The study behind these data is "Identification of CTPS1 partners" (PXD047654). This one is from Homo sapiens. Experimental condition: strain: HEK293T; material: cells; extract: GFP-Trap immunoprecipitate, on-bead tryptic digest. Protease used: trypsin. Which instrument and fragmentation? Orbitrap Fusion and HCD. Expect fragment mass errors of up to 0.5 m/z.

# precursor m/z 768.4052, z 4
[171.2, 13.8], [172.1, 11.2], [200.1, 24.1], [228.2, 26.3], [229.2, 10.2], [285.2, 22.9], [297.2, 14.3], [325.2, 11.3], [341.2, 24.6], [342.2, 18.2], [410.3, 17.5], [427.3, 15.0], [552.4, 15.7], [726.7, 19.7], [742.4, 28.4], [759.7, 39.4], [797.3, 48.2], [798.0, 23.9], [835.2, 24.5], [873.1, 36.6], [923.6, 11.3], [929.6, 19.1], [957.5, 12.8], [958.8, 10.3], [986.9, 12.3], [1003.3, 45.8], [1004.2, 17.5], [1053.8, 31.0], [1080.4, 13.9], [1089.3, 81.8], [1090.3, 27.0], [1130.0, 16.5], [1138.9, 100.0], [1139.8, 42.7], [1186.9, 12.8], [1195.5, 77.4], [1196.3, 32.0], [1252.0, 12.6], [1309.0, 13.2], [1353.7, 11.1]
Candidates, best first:
#1 LGNGINIIVATPGRLLDHMQNTPGFMYK: near certain
Mods: none
Error: +0.8 ppm
Share of listed intensity explained: 69%
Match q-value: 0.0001
Protein's organism: Homo sapiens
Measured neutral mass: 3069.592 Da
Identified fragments:
b2	171.2
b5^2	228.2
b3	285.2
b4-17	325.2
a5	427.3
b6-17	552.4
y19^3	726.7
y6	742.4
y20^3	759.7
y21^3	797.3
y22^3	835.2
y23^3	873.1
y25^3	929.6
y8	957.5
y27^3	986.9
y17^2	1003.3
y18^2	1053.8
y19^2	1089.3
y20^2	1138.9
y21^2	1195.5
y22^2	1252.0
y23^2	1309.0
y11	1353.7